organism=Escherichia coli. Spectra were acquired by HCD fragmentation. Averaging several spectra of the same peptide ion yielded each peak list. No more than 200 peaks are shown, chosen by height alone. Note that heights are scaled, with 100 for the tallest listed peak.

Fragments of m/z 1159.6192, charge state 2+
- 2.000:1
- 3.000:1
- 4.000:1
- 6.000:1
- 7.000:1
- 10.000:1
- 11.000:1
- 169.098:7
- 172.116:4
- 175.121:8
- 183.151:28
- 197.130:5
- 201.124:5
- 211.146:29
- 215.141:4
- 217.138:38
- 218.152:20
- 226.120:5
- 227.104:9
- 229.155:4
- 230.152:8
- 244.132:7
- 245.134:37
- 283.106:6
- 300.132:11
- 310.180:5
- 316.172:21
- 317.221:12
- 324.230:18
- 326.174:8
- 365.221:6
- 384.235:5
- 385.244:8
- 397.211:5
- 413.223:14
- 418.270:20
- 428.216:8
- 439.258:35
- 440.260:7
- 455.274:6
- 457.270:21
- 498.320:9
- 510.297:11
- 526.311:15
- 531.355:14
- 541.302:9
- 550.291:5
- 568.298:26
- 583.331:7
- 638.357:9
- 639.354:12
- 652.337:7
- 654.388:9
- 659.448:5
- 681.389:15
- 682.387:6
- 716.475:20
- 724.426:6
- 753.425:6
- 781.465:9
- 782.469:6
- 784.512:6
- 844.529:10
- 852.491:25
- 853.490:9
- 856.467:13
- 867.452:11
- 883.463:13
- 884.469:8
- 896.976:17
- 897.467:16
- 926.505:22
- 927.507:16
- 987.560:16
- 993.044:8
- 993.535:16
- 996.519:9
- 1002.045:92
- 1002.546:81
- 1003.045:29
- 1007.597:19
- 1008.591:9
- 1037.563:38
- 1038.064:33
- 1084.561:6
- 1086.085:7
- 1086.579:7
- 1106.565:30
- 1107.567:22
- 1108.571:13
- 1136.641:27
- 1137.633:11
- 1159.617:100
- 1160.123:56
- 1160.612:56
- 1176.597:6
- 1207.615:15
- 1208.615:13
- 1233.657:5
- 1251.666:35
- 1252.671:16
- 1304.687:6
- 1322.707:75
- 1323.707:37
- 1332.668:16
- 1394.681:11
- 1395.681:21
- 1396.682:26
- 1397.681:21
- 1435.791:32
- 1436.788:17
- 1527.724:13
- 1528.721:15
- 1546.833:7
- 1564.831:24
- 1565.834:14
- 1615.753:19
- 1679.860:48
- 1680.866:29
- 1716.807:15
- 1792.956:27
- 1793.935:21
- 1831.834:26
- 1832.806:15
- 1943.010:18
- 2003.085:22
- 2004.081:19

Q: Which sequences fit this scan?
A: MIAPILDEIADEYQGKLTVAK [high]

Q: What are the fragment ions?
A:
p^2+: 1159.617
y18^2+: 1002.045
y18^2+ M+1: 1002.546
y12: 1322.707
p^2+ M+2: 1160.612
p^2+ M+1: 1160.123
y15: 1679.860
y19^2+: 1037.563
a2: 217.138
b2: 245.134
y12 M+1: 1323.707
y11: 1251.666
PILD internal: 439.258
y19^2+ M+1: 1038.064
y13: 1435.791
y18^2+ M+2: 1003.045
PI internal: 211.146
y15 M+1: 1680.866
PI-CO internal: 183.151
y16: 1792.956
y10: 1136.641
PILDE internal: 568.298
y14: 1564.831
y18: 2003.085
y16 M+1: 1793.935
b3: 316.172
y7: 716.475
y2: 218.152
y4: 418.270
y9: 1007.597
y18 M+1: 2004.081
PIL internal: 324.230
y13 M+1: 1436.788
y16^2+: 896.976
y11 M+1: 1252.671
y18-NH3^2+: 993.535
y16^2+ M+1: 897.467
PILDEI internal: 681.389
b5: 526.311
y14 M+1: 1565.834
b4: 413.223
y5: 531.355
b8: 883.463
y3: 317.221
y10 M+1: 1137.633
y8: 844.529
a5: 498.320
y9 M+1: 1008.591
y18-H2O^2+: 993.044
LTVA internal: 385.244
b8 M+1: 884.469
PILD internal M+1: 440.260
AP internal: 169.098
y14-H2O: 1546.833
y12-H2O: 1304.687
PILDEI internal M+1: 682.387
LT-H2O internal: 197.130
y11-H2O: 1233.657
y6: 659.448
y2-NH3: 201.124
LT internal: 215.141